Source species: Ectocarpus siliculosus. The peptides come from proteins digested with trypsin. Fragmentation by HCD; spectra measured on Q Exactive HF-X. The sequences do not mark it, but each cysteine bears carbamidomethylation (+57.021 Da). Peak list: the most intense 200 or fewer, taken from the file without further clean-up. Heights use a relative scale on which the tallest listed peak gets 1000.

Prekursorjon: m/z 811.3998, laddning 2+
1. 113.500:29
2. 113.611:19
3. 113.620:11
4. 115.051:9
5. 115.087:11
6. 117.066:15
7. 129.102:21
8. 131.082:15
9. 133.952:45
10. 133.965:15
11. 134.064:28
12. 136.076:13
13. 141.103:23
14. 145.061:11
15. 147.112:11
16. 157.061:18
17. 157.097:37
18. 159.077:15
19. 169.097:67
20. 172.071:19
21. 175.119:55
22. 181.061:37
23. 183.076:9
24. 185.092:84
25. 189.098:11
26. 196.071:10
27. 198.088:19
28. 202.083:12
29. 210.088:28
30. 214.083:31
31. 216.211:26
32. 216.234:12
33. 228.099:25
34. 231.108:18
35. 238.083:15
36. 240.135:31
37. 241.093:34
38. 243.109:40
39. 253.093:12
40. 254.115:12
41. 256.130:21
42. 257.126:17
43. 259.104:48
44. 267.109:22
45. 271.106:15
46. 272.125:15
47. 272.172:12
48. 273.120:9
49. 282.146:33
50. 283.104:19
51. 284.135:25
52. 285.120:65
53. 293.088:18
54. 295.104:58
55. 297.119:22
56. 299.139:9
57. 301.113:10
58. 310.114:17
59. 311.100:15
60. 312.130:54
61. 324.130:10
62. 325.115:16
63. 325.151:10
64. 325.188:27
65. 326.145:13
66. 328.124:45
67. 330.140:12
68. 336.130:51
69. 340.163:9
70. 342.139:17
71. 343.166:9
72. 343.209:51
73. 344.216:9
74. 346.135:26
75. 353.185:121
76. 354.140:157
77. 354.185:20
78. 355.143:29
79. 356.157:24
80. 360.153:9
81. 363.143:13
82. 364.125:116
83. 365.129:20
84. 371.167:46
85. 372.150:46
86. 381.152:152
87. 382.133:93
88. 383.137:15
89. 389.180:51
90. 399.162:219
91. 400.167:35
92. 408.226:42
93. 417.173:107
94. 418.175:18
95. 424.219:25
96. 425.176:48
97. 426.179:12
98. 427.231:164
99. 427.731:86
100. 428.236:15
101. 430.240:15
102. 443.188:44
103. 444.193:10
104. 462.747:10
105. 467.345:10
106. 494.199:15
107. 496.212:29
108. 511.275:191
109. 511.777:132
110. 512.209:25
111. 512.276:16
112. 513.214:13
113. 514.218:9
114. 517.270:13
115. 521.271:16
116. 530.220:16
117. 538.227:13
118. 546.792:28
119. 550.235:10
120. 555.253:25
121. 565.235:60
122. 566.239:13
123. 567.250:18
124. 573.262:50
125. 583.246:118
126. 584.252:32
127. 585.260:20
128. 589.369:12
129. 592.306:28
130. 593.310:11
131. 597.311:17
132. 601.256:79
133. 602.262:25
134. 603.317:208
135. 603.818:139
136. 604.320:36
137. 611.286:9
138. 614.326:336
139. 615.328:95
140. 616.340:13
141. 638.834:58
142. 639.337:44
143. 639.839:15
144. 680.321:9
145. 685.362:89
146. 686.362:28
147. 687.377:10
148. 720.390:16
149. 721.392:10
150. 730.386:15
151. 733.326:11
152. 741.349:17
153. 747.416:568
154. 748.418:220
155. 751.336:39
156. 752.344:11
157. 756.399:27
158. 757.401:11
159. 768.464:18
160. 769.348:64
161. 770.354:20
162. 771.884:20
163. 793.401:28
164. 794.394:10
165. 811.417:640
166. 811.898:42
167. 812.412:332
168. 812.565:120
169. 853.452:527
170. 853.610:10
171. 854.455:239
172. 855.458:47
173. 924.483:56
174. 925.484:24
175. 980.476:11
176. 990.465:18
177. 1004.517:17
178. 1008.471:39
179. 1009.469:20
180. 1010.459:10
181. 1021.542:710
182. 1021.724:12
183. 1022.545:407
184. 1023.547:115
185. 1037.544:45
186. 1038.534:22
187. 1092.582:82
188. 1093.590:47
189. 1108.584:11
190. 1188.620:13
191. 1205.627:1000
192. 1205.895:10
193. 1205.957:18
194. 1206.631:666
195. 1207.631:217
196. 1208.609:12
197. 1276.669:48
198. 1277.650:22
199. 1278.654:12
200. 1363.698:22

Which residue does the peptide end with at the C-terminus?
Residue: arginine (R).

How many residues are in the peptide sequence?
The peptide is 19 residues long.

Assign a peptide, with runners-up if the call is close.
GGGSSAP(ox)APAPAAPSSPAR
How sure: 90%

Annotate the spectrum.
1205.627 -> y13 | 1021.542 -> y11 | 1206.631 -> y13 13C | 853.452 -> y9 | 1022.545 -> y11 13C | 614.326 -> y6 | 854.455 -> y9 13C | 399.162 -> b6-H2O | 1207.631 -> y13 13C2 | 603.317 -> y13^2 | 511.275 -> y11^2 | 427.231 -> y9^2 | 603.818 -> y13^2 13C | 511.777 -> y11^2 13C | 583.246 -> b8-H2O | 1023.547 -> y11 13C2 | 417.173 -> b6 | 615.328 -> y6 13C | 685.362 -> y7 | 427.731 -> y9^2 13C | 185.092 -> internal-AP(ox) | 1092.582 -> y12 | 601.256 -> b8 | 169.097 -> internal-AP | 769.348 -> b10 | 638.834 -> y14^2 | 924.483 -> y10 | 175.119 -> y1 | 343.209 -> y3 | 389.180 -> a6 | 573.262 -> a8 | 259.104 -> b4 | 1276.669 -> y14 | 1093.590 -> y12 13C | 855.458 -> y9 13C2 | 328.124 -> b5-H2O | 639.337 -> y14^2 13C | 408.226 -> internal-PAPAA | 1008.471 -> b13 | 751.336 -> b10-H2O | 157.097 -> internal-AP(ox)-CO | 604.320 -> y13^2 13C2 | 400.167 -> b6-H2O 13C | 241.093 -> b4-H2O | 282.146 -> internal-P(ox)AP | 584.252 -> b8-H2O 13C | 240.135 -> internal-APA | 686.362 -> y7 13C | 546.792 -> y12^2 | 756.399 -> y8 | 346.135 -> b5 | 424.219 -> internal-PAAPS | 512.209 -> b7-H2O | 602.262 -> b8 13C | 925.484 -> y10 13C | 141.103 -> internal-AP-CO | 1363.698 -> y15 | 256.130 -> internal-AP(ox)A | 585.260 -> b8-H2O 13C2 | 1009.469 -> b13 13C | 770.354 -> b10 13C | 172.071 -> b3 | 231.108 -> a4 | 418.175 -> b6 13C | 990.465 -> b13-H2O | 741.349 -> a10 | 1004.517 -> y11-NH3 | 521.271 -> internal-P(ox)APAPA | 512.276 -> y11^2 13C2 | 530.220 -> b7 | 272.125 -> internal-SAP(ox) | 430.240 -> y4 | 159.077 -> internal-SA | 639.839 -> y14^2 13C2 | 428.236 -> y9^2 13C2 | 131.082 -> internal-SA-CO | 117.066 -> internal-GS-CO | 517.270 -> y5 | 513.214 -> b7-H2O 13C | 254.115 -> internal-SAP(ox)-H2O | 202.083 -> internal-GGS | 145.061 -> internal-GS | 752.344 -> b10-H2O 13C | 757.401 -> y8 13C | 980.476 -> a13 | 462.747 -> y10^2 | 344.216 -> y3 13C | 115.051 -> b2